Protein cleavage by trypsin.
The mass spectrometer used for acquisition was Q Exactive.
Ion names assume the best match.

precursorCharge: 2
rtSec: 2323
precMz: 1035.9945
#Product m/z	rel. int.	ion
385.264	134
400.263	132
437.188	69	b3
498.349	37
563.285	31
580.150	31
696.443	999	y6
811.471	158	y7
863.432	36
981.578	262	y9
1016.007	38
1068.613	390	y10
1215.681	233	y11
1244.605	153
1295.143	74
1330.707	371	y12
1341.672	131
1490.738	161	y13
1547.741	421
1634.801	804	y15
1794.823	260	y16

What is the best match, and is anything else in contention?
YLC(cam)SGC(cam)DFSGLDPTLIPR
Confidence in the match: firm, 99%

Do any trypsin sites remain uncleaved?
No missed cleavages.

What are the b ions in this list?
b3.